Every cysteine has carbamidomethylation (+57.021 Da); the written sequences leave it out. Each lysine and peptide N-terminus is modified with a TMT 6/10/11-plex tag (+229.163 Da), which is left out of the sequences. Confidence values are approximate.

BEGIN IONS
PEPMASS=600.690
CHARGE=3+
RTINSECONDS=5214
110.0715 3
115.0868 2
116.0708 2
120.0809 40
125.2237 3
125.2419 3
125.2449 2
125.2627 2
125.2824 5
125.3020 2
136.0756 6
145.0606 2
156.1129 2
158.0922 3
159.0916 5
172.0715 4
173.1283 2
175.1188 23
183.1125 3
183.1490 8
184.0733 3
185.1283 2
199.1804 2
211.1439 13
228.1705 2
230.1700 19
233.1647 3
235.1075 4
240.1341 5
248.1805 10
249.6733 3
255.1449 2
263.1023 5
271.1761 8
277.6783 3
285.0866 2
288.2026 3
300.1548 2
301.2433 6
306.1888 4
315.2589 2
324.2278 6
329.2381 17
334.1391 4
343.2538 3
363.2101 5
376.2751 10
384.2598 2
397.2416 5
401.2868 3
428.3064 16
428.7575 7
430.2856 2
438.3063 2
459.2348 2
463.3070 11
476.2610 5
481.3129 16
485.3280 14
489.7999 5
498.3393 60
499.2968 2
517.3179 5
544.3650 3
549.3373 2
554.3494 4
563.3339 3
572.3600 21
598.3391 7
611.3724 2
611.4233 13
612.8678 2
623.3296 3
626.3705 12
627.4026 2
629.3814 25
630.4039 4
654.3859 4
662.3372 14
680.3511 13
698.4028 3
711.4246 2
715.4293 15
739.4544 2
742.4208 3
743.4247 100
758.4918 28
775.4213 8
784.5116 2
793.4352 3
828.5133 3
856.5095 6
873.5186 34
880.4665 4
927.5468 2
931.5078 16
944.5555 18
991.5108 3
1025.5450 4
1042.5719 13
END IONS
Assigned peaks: 175.1188 y_1 | 288.2026 y_2 | 401.2868 y_3 | 498.3393 y_4 | 249.6733 y_4++ | 611.4233 y_5 | 758.4918 y_6 | 873.5186 y_7 | 944.5555 y_8 | 329.2381 b_1 | 428.3064 b_2 | 485.3280 b_3 | 572.3600 b_4 | 629.3814 b_5 | 743.4247 b_6 | 856.5095 b_7 | 927.5468 b_8 | 1042.5719 b_9 | 158.0922 y_1-NH3 | 271.1761 y_2-NH3 | 384.2598 y_3-NH3 | 481.3129 y_4-NH3 | 554.3494 b_4-H2O | 611.3724 b_5-H2O | 1025.5450 b_9-NH3 | 301.2433 a_1 | 544.3650 a_4 | 715.4293 a_6 | 828.5133 a_7 | 145.0606 int. GS | 172.0715 int. GN | 183.1490 int. IP-CO | 185.1283 int. LA | 211.1439 int. IP | 235.1075 int. DF-CO | 263.1023 int. DF | 300.1548 int. LAD | 324.2278 int. IPL | 334.1391 int. ADF | 120.0809 Imm-F | 230.1700 whole tag
Possible sequences:
#1 VVGSGNLADFIPLLR 99%
Elemental formula: C80[13C]4H139N20[15N]O22
Calculated monoisotopic mass: 1799.0508 Da
Explained intensity: 69%
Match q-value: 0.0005
Precursor neutral mass: 1799.048 Da
Order not shown by the fragments: none

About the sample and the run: Sample species: Gadus morhua. Protein digestion was performed with trypsin. Instrument used: Q Exactive. Fragmentation used: HCD.